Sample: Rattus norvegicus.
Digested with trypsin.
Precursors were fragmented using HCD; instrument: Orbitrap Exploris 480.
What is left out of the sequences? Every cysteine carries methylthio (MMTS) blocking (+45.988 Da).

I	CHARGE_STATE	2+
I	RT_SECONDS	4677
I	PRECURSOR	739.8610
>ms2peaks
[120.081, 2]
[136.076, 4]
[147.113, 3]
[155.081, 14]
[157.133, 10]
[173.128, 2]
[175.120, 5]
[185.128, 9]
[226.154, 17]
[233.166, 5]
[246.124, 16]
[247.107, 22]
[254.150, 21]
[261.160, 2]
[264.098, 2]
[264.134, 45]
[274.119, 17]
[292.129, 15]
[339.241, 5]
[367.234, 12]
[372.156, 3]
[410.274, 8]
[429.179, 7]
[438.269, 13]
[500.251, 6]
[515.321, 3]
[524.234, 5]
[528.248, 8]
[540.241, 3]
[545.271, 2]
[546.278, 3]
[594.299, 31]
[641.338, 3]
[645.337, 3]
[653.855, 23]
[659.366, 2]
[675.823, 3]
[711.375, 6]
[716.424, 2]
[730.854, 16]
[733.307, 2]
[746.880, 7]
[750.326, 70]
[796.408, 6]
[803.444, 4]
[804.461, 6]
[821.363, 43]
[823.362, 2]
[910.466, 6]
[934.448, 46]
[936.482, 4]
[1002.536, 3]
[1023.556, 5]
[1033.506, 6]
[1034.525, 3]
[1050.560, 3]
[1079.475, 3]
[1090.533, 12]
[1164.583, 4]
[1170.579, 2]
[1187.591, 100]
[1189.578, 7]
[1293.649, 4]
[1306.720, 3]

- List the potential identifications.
  1) QYPGVLAPETCVR | secure, 99%

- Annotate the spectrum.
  {"175.12": "y1", "524.23": "y4", "750.33": "y6", "821.36": "y7", "934.45": "y8", "1033.51": "y9", "1090.53": "y10", "1187.59": "y11", "594.30": "y11^2+", "675.82": "y12^2+", "292.13": "b2", "545.27": "b5", "733.31": "y6-NH3", "274.12": "b2-H2O", "372.16": "b3-NH3", "429.18": "b4-NH3", "528.25": "b5-NH3", "711.38": "b7-H2O", "264.13": "a2", "730.85": "precursor-H2O^2+", "155.08": "PG internal", "157.13": "LA-CO internal", "185.13": "LA internal", "254.15": "PGV internal", "367.23": "PGVL internal", "438.27": "PGVLA internal", "136.08": "imm(Y)"}